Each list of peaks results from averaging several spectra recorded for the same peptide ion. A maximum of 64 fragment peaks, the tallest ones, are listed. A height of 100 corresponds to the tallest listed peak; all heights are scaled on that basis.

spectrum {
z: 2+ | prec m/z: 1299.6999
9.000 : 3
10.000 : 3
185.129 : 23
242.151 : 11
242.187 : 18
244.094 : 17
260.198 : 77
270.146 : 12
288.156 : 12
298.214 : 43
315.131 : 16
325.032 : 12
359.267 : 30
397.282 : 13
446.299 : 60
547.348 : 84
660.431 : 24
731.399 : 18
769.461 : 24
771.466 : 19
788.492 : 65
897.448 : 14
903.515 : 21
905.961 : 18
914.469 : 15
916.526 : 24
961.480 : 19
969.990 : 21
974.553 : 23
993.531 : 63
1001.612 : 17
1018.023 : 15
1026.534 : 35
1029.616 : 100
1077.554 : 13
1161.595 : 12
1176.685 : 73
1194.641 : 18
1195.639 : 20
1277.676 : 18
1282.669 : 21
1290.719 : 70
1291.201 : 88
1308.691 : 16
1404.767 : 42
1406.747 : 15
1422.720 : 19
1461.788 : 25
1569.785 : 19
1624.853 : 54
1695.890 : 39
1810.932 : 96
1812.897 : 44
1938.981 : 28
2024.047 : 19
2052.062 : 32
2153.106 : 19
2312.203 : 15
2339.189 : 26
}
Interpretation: ALIVTDRFLFNNGYADQITSVLK
P(correct): 99%
Intensity explained: 91% | Bond coverage: 19 of 22 | From protein: Bifunctional aldehyde-alcohol dehydrogenase AdhE (adhE, P0A9Q7) | Protein's organism: Escherichia coli | Stretches of unproven order: A1-L2, T5-D6, L22-K23
Marked peaks: 260.20 -> y2; 359.27 -> y3; 446.30 -> y4; 547.35 -> y5; 660.43 -> y6; 788.49 -> y7; 903.52 -> y8; 974.55 -> y9; 1194.64 -> y11; 1308.69 -> y12; 1422.72 -> y13; 1569.79 -> y14; 993.53 -> y17(2+); 185.13 -> b2; 298.21 -> b3; 397.28 -> b4; 769.46 -> b7; 916.53 -> b8; 1029.62 -> b9; 1176.69 -> b10; 1290.72 -> b11; 1404.77 -> b12; 1461.79 -> b13; 731.40 -> b13(2+); 1624.85 -> b14; 1695.89 -> b15; 1810.93 -> b16; 905.96 -> b16(2+); 1938.98 -> b17; 969.99 -> b17(2+); 2052.06 -> b18; 1026.53 -> b18(2+); 2153.11 -> b19; 2339.19 -> b21; 242.19 -> y2-H2O; 771.47 -> y7-NH3; 897.45 -> b16-NH3(2+); 961.48 -> b17-NH3(2+); 1018.02 -> b18-NH3(2+); 1161.60 -> b21-NH3(2+); 1001.61 -> a9; 2024.05 -> a18; 1291.20 -> precursor-NH3(2+); 242.15 -> int QI; 244.09 -> int DQ; 270.15 -> int TSV-H2O; 288.16 -> int TSV; 315.13 -> int ADQ; 1195.64 -> y11 iso1

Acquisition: Sampled organism(s): Escherichia coli. How were the ions fragmented? By HCD.